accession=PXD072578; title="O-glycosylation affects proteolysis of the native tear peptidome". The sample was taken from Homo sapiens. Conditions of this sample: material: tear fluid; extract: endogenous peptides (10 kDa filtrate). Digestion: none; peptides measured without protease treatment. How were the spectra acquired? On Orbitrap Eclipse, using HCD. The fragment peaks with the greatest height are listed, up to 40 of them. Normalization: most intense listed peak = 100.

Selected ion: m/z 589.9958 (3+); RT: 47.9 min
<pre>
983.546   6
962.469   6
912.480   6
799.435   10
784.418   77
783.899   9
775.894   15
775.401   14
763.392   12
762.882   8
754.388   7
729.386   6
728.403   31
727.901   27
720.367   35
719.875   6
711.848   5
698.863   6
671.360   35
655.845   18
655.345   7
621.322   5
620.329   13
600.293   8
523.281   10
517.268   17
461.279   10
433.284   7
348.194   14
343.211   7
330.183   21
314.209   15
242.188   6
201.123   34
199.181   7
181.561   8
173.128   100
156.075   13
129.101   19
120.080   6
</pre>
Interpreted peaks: 156.075 y1, 173.128 a2, 201.123 b2, 314.209 b3, 600.293 y6, 671.360 y13++, 727.901 y14++, 728.403 y14++ isotope, 799.435 y8, 983.546 y10
Possible identities:
- SILLTEQALAKAGKGMH (confidence 90%)
Modifications: none
Chemical formula: C77H134N22O23S
Error: -3.2 ppm
Bonds covered: 7 of 16
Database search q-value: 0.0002
Species: Homo sapiens
Residues whose order the peaks leave open: S1-I2, T5-Q7, A8-L9, A10-K11, A12-M16